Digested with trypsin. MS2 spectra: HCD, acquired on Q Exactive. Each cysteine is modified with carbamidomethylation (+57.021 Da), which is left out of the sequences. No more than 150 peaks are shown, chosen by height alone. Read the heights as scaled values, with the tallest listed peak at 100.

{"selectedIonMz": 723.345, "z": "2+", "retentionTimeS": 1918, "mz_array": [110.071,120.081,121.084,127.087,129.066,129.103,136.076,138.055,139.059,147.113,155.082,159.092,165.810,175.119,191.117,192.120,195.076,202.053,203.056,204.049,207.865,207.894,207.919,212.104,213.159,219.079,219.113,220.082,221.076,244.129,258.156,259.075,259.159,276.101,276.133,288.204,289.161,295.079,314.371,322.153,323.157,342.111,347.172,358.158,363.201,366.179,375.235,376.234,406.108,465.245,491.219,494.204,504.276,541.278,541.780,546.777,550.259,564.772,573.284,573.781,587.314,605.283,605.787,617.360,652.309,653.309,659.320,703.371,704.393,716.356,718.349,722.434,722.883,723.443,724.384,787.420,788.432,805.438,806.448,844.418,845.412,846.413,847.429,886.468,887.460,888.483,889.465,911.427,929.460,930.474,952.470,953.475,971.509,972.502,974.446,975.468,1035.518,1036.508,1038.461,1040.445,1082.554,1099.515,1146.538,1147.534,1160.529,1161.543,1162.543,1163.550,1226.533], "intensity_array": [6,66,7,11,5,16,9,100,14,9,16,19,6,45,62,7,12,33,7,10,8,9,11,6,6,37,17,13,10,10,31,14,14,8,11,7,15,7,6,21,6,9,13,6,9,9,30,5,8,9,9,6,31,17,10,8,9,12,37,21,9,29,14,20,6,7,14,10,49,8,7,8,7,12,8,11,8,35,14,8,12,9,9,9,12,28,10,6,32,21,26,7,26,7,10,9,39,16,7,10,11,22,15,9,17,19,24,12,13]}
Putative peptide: AFQM(ox)M(ox)TSLESLR (99%)
Modifications: oxidation on M4 and oxidation on M5 | Formula: C60H100N16O21S2 | Intensity explained: 35% | Bonds covered: 10 of 11 | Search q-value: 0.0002 | Observed mass: 1444.675 Da | Stretches of unproven order: A1-F2
Fragment annotation:
- 120.081: imm(F)
- 191.117: a2
- 704.393: y6
- 175.119: y1
- 1035.518: y9-CH4SO
- 805.438: y7
- 504.276: y4
- 375.235: y3
- 605.283: y10-H2O++
- 888.483: y8-CH4SO
- 952.470: y8
- 1099.515: y9
- 617.360: y5
- 219.113: b2
- 806.448: y7 isotope
- 605.787: y10-H2O++ isotope
- 347.172: b3
- 787.420: y7-H2O
- 550.259: y9++
- 288.204: y2
- 953.475: y8 isotope
- 192.120: a2 isotope
- 121.084: imm(F) isotope
- 494.204: b4